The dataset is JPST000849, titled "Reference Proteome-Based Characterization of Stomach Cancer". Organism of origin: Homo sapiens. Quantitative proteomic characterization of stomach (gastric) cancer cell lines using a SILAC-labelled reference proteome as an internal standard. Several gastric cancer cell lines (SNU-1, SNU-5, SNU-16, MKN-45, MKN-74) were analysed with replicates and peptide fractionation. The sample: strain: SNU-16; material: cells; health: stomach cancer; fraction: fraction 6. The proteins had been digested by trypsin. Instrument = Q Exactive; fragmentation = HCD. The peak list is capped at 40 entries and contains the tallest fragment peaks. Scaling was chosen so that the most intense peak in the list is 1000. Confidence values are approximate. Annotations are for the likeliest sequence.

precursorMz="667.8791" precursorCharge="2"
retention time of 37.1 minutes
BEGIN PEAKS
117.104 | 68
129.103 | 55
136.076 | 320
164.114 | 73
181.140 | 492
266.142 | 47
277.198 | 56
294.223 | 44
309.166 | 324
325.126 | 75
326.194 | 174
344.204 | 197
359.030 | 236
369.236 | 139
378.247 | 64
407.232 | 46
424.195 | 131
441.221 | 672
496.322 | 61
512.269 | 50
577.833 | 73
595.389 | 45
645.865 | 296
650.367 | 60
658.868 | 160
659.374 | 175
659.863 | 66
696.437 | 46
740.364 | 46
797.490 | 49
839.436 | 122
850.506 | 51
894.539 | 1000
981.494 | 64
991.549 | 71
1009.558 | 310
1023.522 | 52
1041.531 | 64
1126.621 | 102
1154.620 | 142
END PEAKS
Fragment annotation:
y1: 181.14
y2: 294.22
y4: 496.32
y5: 595.39
y6: 696.44
y7: 797.49
y8: 894.54
y9: 1009.56
b2: 326.19
b3: 441.22
b6: 740.36
b7: 839.44
b9: 1041.53
b10: 1154.62
y1-NH3: 164.11
y2-NH3: 277.20
y3-NH3: 378.25
y9-H2O: 991.55
y10-NH3++: 577.83
b2-NH3: 309.17
b3-NH3: 424.20
b9-H2O: 1023.52
b9-H2O++: 512.27
a10: 1126.62
p-H2O++: 658.87
p-NH3++: 659.37
imm(Y): 136.08
Match: YR(+6.02)DPTTVTTLR(+6.02) (confidence 0.99)
Calculated monoisotopic mass: 1333.7393 Da
Share of listed intensity explained: 78%
Bond coverage: 8 of 10
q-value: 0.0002
From protein: Serine/threonine-protein phosphatase 2A 55 kDa regulatory subunit B alpha isoform (PPP2R2A, P63151)
Protein positions: 143-153
Taxon: Homo sapiens